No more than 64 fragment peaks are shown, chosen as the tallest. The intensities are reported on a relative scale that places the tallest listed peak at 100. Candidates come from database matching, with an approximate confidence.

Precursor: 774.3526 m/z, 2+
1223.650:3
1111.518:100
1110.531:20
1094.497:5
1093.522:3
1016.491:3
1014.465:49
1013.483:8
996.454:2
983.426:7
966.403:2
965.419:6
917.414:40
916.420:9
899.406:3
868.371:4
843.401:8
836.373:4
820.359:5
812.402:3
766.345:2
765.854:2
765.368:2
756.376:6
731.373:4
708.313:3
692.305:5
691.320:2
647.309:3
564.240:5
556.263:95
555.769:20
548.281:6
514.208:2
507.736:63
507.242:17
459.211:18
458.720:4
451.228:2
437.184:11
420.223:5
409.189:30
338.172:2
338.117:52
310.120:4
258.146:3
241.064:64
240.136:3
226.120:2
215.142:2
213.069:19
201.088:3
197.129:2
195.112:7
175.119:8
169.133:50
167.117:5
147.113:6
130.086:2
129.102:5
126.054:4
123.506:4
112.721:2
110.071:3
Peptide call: C(+39.99)PPVPPPQQC(+57.02)QEK
Certainty: 0.75
Close rivals: other [0.25]
Measured neutral mass: 1546.691 Da
Fragment assignments: y1-H2O = 129.102, y1-NH3 = 130.086, y1 = 147.113, int. PP-CO = 167.117, int. PV-CO = 169.133, int. PP = 195.112, int. PV = 197.129, a2 = 213.069, int. PQ = 226.120, b2 = 241.064, y2-H2O = 258.146, a3 = 310.120, b3 = 338.117, a4 = 409.189, int. PPPQ = 420.223, b4 = 437.184, int. PPQQ = 451.228, y7++ = 459.211, y8++ = 507.736, int. PQQC(+57.02) = 514.208, int. PPPQQ = 548.281, y9++ = 556.263, y4 = 564.240, y5 = 692.305, int. PPPQQC(+57.02) = 708.313, y6 = 820.359, y7-H2O = 899.406, y7 = 917.414, y8-H2O = 996.454, y8 = 1014.465, y9-NH3 = 1094.497, y9 = 1111.518

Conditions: Sample source (organism): Bos taurus. Recorded for this sample: strain: Holstein; material: rumen epithelium. Enzymatic digestion was performed using trypsin. Tandem mass spectra were obtained on Q Exactive HF by means of HCD fragmentation.